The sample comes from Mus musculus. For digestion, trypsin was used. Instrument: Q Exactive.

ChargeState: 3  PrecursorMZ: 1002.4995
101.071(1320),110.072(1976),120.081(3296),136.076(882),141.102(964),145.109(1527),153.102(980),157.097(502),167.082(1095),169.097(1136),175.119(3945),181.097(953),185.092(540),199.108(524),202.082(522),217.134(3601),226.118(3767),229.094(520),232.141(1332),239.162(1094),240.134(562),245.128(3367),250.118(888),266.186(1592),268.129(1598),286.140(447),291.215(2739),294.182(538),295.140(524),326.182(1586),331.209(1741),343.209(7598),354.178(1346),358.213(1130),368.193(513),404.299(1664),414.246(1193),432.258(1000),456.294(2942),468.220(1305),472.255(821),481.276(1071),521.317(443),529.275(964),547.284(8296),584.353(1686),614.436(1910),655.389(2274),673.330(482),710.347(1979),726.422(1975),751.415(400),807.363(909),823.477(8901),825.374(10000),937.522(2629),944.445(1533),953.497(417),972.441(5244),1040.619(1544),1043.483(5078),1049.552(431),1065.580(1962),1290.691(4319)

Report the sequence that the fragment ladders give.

Precursor m/z 1002.4995, charge 3+, neutral mass 3004.477 Da.

Series: y; read from: C-terminus; start: water plus a proton (19.018):
y1 175.119: +156.101 = R
y3 343.209: +168.090 = a gap that may be A + P (this step gives no order)
y4 456.294: +113.085 = L/I
y5 584.353: +128.059 = Q
y6 655.389: +71.036 = A
y7 726.422: +71.033 = A
y8 823.477: +97.055 = P
y9 937.522: +114.045 = N
y10 1065.580: +128.058 = Q
y12 1290.691: +225.111 = a gap that may be P + Q (this step gives no order)
Last y ion to whole peptide (MH+): 1714.79 = a gap of unknown composition

b ladder (N-terminus first), start = proton (1.007):
b1 232.141: +231.134 = S with the terminal +144.10
b2 331.209: +99.068 = V
b3 432.258: +101.049 = T
b4 547.284: +115.026 = D
b5 710.347: +163.063 = Y
b6 825.374: +115.027 = D
b7 972.441: +147.067 = F
b8 1043.483: +71.042 = A

Given the precursor mass, the b ion at 1043.483 and the y ion at 1290.691 break bonds that are 672.32 apart: a gap of unknown composition

Combined: [iTRAQ4plex]-SVTDYDFA[672.32 Da][225.111 Da]QNPAAQL[168.090 Da]R. These steps give only the mass of each gap. L stands for leucine or isoleucine, which have the same mass.

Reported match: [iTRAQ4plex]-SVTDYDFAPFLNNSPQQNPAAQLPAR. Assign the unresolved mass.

PFLNNS weighs 672.323, for the gap of 672.32.
PQ weighs 225.111, for the gap of 225.111.
PA weighs 168.090, for the gap of 168.090.
Its calculated mass is 3004.480 Da, and the precursor gives 3004.477.

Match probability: 99%
What each peak is: 175.119 is y1+, 343.209 is y3+, 456.294 is y4+, 584.353 is y5+, 655.389 is y6+, 726.422 is y7+, 823.477 is y8+, 937.522 is y9+, 1065.580 is y10+, 1290.691 is y12+, 232.141 is b1+, 331.209 is b2+, 432.258 is b3+, 547.284 is b4+, 710.347 is b5+, 825.374 is b6+, 972.441 is b7+, 1043.483 is b8+, 326.182 is y3-NH3+, 414.246 is b3-H2O+, 529.275 is b4-H2O+, 807.363 is b6-H2O+, 944.445 is a7+, 141.102 is internal AP-CO, 157.097 is internal SP-CO, 167.082 is internal SP-H2O, 169.097 is internal AP, 185.092 is internal SP, 202.082 is internal NS, 217.134 is internal PF-CO, 226.118 is internal PQ, 229.094 is internal NN, 240.134 is internal PAA, 245.128 is internal PF, 354.178 is internal PQQ, 358.213 is internal PFL, 368.193 is internal PAAQ, 468.220 is internal PQQN, 472.255 is internal PFLN, 481.276 is internal PAAQL, 673.330 is internal PFLNNS, 101.071 is imm Q, 120.081 is imm F, 136.076 is imm Y, 145.109 is cleaved tag